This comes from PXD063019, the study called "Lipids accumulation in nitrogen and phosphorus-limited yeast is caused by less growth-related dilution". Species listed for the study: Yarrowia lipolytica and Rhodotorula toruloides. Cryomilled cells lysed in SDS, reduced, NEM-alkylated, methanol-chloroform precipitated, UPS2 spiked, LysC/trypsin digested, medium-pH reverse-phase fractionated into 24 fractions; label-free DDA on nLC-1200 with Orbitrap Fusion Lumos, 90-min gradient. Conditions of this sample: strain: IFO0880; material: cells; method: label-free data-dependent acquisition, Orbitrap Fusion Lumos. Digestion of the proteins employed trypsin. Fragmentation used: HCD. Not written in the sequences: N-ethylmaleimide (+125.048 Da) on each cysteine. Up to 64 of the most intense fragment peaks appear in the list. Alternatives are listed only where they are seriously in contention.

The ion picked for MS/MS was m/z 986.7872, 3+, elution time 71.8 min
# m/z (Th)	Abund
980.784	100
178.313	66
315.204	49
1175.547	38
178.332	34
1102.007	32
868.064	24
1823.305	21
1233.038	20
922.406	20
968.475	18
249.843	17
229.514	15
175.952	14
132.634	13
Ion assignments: y3 315.204 | y19 2+ 1102.007 | b21 2+ 1175.547 | precursor-H2O 3+ 980.784
Peptide matches:
- EGGIHDFAWSPNDREFAVTYGYMPAK | about even, 60%
- other | about even, 40%
Observed mass: 2957.340 Da